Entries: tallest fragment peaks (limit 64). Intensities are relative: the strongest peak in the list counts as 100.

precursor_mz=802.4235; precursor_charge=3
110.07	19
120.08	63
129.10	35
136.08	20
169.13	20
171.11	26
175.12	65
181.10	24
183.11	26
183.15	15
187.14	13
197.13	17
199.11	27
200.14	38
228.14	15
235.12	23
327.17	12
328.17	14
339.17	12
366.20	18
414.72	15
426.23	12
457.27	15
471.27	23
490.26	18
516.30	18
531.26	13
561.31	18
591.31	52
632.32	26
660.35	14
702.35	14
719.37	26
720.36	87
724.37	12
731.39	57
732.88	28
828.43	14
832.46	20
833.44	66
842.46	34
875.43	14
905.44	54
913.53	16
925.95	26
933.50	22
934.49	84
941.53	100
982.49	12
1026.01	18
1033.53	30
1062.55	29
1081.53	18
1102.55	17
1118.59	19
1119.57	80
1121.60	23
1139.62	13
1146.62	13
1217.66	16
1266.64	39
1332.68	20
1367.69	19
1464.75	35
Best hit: VPTQPHAPIPTFGQTIQ[+0.9840]TTVDR
Match probability: 90%
Next best: VPTQPHAPIPTFGQ[+0.9840]TIQTTVDR [10%]
Elemental formula: C107H169N29O34 | Monoisotopic mass: 2404.2387 Da | Error: +4.2 ppm | Bond coverage: 16 of 21 | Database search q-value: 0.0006 | Protein: Laminin subunit alpha-3 (LAMA3, Q16787) | Protein's organism: Homo sapiens | Order not shown by the fragments: V1-P2, T3-Q4, P5-H6, T19-D21
Fragment annotation (best match):
ion	m/z
imm. H	110.07
imm. F	120.08
a2	169.13
int PT-CO	171.11
y1	175.12
int PT-H2O	181.10
b2	197.13
int PT	199.11
int PH	235.12
int PTQ	327.17
b7(2+)	366.20
b8(2+)	414.72
b4	426.23
b9(2+)	471.27
y4	490.26
int PHAPI	516.30
int PTFGQ	531.26
b11-H2O(2+)	561.31
y5	591.31
int PTQPHA	632.32
b6	660.35
y6-H2O	702.35
y6	720.36
y13-NH3(2+)	724.37
b7	731.39
y13(2+)	732.88
b8	828.43
y7	833.44
a9	913.53
y8	934.49
b9	941.53
y9	1062.55
y10-NH3	1102.55
y10	1119.57
b11-H2O	1121.60
b11	1139.62
y11	1266.64
y12	1367.69
y13	1464.75

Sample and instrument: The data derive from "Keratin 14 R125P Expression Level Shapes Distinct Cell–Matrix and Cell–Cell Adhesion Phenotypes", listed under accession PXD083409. Material from Homo sapiens was analysed. Recorded for this sample: material: integrin adhesion complexes from keratinocytes; time: 72 h culture; extract: DTBP-crosslinked integrin adhesion complex isolation, in-gel trypsin digestion. Protein digestion was performed with trypsin. Instrument for these spectra: Q Exactive HF.